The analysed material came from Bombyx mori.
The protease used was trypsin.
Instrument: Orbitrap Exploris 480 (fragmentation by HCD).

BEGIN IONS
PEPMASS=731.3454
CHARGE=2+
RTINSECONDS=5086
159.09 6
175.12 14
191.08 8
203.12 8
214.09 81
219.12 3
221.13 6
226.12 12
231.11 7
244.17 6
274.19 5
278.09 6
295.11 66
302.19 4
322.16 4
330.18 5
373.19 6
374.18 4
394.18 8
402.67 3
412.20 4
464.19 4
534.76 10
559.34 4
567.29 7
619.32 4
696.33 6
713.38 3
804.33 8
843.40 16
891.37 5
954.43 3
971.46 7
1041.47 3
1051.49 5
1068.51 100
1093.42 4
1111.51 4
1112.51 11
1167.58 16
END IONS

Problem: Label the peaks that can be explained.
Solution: 175.12 y1 | 226.12 internal PQ | 231.11 b2-64 | 295.11 b2 | 330.18 b3-64 | 373.19 internal PQF | 394.18 b3 | 534.76 y8^2 | 567.29 y4 | 696.33 y5 | 843.40 y6 | 954.43 y7-17 | 971.46 y7 | 1051.49 y8-17 | 1068.51 y8 | 1167.58 y9

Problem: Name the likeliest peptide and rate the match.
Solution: FM(+15.99)VPQFETQYR
Confidence in the match: confident
Other contenders: none in contention
Probably co-isolated: TFKPWQYFSDSPQDC(+57.02)ER (3+, m/z 730.99): 464.19 y3 | 804.33 y6 | 891.37 y7 | 1093.42 y9